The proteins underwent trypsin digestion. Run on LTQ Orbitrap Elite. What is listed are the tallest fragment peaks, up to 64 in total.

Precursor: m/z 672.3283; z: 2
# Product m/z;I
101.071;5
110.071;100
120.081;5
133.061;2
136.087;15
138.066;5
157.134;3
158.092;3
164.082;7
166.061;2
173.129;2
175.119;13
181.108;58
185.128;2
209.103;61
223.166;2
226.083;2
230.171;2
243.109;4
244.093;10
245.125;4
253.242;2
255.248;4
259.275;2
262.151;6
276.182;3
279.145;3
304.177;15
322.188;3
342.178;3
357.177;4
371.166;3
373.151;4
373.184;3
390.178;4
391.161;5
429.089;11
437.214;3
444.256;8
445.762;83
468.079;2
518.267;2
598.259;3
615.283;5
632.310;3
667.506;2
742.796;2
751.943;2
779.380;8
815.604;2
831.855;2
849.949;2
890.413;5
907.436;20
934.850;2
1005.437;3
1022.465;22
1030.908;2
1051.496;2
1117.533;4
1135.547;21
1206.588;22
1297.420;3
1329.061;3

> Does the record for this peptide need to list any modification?
No, there is none to report.

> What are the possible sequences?
HAIDQFNQQSR
Confidence: 99%

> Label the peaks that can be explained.
imm(Q) = 101.07 | imm(H) = 110.07 | imm(F) = 120.08 | int AI-CO = 157.13 | y1-NH3 = 158.09 | y1 = 175.12 | a2 = 181.11 | int AI = 185.13 | b2 = 209.10 | int NQ = 243.11 | int DQ = 244.09 | y2-NH3 = 245.13 | y2 = 262.15 | b3-H2O = 304.18 | b3 = 322.19 | int IDQ = 357.18 | int NQQ = 371.17 | y3-NH3 = 373.18 | int QFN = 390.18 | int DQF = 391.16 | b4 = 437.21 | y4 = 518.27 | y5-NH3 = 615.28 | y5 = 632.31 | y6 = 779.38 | y7-NH3 = 890.41 | y7 = 907.44 | y8-NH3 = 1005.44 | y8 = 1022.47 | y9-H2O = 1117.53 | y9 = 1135.55 | y10 = 1206.59

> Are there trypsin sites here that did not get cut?
Zero missed sites.

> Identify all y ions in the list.
y1, y2, y4, y5, y6, y7, y8, y9 and y10.

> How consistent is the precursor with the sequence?
Calculation gives m/z 672.3262, hence an error of +3.2 ppm.

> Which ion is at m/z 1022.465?
m/z 1022.465 is assigned as y8, that is, the last 8 residues (DQFNQQSR), charge 1+.